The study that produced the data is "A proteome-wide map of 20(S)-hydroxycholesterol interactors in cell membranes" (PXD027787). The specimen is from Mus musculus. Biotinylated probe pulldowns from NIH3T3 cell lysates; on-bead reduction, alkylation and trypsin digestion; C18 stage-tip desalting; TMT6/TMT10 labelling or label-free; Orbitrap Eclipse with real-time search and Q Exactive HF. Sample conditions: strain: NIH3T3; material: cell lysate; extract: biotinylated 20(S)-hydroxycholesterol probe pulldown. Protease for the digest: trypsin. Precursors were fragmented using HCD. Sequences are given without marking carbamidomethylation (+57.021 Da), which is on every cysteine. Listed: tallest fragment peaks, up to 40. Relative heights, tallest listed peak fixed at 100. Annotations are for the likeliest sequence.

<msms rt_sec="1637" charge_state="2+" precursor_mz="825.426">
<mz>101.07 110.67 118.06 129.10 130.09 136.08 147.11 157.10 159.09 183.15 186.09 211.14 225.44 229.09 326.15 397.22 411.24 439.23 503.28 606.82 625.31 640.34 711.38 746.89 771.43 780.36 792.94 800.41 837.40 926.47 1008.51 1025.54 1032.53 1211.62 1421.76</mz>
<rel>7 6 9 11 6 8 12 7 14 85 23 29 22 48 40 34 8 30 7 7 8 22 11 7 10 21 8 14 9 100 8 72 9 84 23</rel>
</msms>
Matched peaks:
m/z 147.11: y(1) +K
m/z 503.28: y(4) +QEV
m/z 640.34: y(5) +H
m/z 926.47: y(8) +TAN
m/z 1025.54: y(9) +V
m/z 1211.62: y(10) +W
m/z 1421.76: y(12) +PI
m/z 711.38: y(12)++
m/z 229.09: b(2) +[Carbamyl]-GQ
m/z 326.15: b(3) +P
m/z 439.23: b(4) +I
m/z 625.31: b(5) +W
m/z 129.10: y(1)-H2O
m/z 130.09: y(1)-NH3
m/z 1008.51: y(9)-NH3
m/z 411.24: a(4)
m/z 183.15: internal-PI-CO
m/z 186.09: internal-AN
m/z 211.14: internal-PI
m/z 397.22: internal-PIW
m/z 101.07: Q immonium
m/z 159.09: W immonium
Interpretation: [Carbamyl]-GQPIWVTANHQEVK
Estimated probability: 90%
Close rivals: -
Modifications: carbamylation on the N-terminus; Formula: C73H112N22O22; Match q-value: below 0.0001; From protein: Ectonucleotide pyrophosphatase/phosphodiesterase family member 1 (Enpp1, P06802); Protein positions: 285-298; Species: Mus musculus; Observed mass: 1648.837 Da; Order not fixed by the main ion series: G1-Q2, T7-N9, Q11-V13